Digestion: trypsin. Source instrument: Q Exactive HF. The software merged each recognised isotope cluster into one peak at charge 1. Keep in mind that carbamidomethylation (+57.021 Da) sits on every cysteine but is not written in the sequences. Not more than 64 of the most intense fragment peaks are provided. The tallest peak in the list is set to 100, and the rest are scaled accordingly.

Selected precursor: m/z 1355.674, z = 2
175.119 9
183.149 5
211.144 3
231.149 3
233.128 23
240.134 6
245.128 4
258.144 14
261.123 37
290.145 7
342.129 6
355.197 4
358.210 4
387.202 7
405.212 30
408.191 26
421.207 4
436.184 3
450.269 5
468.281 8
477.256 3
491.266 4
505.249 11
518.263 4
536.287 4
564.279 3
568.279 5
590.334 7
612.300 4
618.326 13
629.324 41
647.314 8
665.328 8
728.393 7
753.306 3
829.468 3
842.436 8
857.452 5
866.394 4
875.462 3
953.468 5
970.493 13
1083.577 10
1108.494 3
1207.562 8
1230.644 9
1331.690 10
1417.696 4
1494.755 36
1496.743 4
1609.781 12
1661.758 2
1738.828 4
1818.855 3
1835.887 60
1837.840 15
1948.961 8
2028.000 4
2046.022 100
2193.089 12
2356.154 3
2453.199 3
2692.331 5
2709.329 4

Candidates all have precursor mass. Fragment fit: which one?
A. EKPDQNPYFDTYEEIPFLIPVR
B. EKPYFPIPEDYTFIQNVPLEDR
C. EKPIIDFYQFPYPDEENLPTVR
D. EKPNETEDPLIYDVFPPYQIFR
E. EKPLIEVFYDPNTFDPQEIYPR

The answer is B. Matched b and y ion counts: 5 for A, 23 for B, 6 for C, 5 for D and 8 for E.

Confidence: 0.99
What each peak is: 175.119 is y1, 183.149 is internal PI-CO, 211.144 is internal PI, 233.128 is internal PY-CO, 240.134 is b2-H2O, 245.128 is internal FP, 258.144 is b2, 261.123 is internal PY, 290.145 is y2, 342.129 is internal PED, 355.197 is b3, 358.210 is internal FPI, 408.191 is internal PYF, 518.263 is b4, 536.287 is internal KPYF, 612.300 is y5-NH3, 618.326 is internal PYFPI, 629.324 is y5, 647.314 is b5-H2O, 665.328 is b5, 728.393 is y6, 753.306 is internal PEDYTF, 842.436 is y7, 857.452 is b7-H2O, 875.462 is b7, 953.468 is y8-NH3, 970.493 is y8, 1083.577 is y9, 1230.644 is y10, 1331.690 is y11, 1494.755 is y12, 1609.781 is y13, 1738.828 is y14, 1818.855 is y15-NH3, 1835.887 is y15, 1948.961 is y16, 2028.000 is y17-H2O, 2046.022 is y17, 2193.089 is y18, 2356.154 is y19, 2453.199 is y20